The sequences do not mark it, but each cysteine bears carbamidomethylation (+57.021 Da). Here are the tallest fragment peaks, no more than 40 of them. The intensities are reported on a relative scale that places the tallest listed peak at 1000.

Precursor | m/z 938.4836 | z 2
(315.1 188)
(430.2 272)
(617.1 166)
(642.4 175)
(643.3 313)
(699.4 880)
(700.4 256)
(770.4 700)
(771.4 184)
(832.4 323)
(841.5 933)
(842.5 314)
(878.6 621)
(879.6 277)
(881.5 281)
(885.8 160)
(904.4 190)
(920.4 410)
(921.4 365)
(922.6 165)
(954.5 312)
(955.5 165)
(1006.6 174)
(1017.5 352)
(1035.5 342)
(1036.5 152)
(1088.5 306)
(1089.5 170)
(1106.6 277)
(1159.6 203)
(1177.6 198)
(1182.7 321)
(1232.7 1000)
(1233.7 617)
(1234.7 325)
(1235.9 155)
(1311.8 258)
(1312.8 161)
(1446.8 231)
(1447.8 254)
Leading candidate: AATGTYEDLLAAGVIDPAK - almost certain
Chemical formula: C83H134N20O29
Calculated mass: 1874.9626 Da
Precursor error: -5.3 ppm
Explained intensity: 59%
Protein match: Chaperonin GroEL 2 (groEL2, Q1D2S1)
Taxon: Myxococcus xanthus
Observed mass: 1874.953 Da
Ions assigned: y3 = 315.1; y4 = 430.2; y6 = 642.4; y7 = 699.4; y7 M+1 = 700.4; y8 = 770.4; y8 M+1 = 771.4; y9 = 841.5; y9 M+1 = 842.5; b9-H2O = 904.4; y10 = 954.5; y10 M+1 = 955.5; b10-H2O = 1017.5; b10 = 1035.5; b10 M+1 = 1036.5; b11-H2O = 1088.5; b11-H2O M+1 = 1089.5; b11 = 1106.6; b12-H2O = 1159.6; b12 = 1177.6; y12 = 1182.7; y13 = 1311.8; y13 M+1 = 1312.8; b15 = 1446.8; b15 M+1 = 1447.8

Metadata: The sample under study is from Myxococcus xanthus DK 1622. The sample: strain: DK1622; material: colony cells from interaction zone; medium: CTT agar (1.5%); pairing: wild type with wild type (non-boundary); genotype: wild type. Proteins were proteolysed with trypsin. The peptide ions were fragmented by CID; the mass spectrometer was LTQ Orbitrap Velos. Fragment tolerance: 0.5 m/z.